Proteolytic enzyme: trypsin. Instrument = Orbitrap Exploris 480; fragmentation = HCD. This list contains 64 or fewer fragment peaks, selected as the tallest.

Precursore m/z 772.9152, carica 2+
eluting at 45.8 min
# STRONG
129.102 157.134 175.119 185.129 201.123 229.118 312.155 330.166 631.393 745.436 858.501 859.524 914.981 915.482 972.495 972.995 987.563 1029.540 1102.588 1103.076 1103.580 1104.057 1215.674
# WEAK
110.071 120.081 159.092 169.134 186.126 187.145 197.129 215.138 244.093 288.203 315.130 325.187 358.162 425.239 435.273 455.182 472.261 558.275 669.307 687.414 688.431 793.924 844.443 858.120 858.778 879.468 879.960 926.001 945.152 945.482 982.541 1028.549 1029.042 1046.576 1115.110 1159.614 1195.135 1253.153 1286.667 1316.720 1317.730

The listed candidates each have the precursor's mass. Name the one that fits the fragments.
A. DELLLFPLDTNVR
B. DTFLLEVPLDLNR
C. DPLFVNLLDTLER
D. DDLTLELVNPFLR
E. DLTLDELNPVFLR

E (DLTLDELNPVFLR).

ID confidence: 90%
Fragment matches:
m/z 120.08: imm. F
m/z 169.13: internal PV-CO
m/z 175.12: y1
m/z 187.15: internal LT-CO
m/z 197.13: internal PV
m/z 201.12: a2
m/z 215.14: internal LT
m/z 229.12: b2
m/z 288.20: y2
m/z 312.16: b3-H2O
m/z 325.19: internal LNP
m/z 330.17: b3
m/z 358.16: internal LDE
m/z 425.24: b4-H2O
m/z 435.27: y3
m/z 558.28: b5
m/z 631.39: y5
m/z 669.31: b6-H2O
m/z 745.44: y6
m/z 987.56: y8
m/z 1102.59: y9
m/z 1215.67: y10
m/z 1316.72: y11
m/z 1317.73: y11 isotope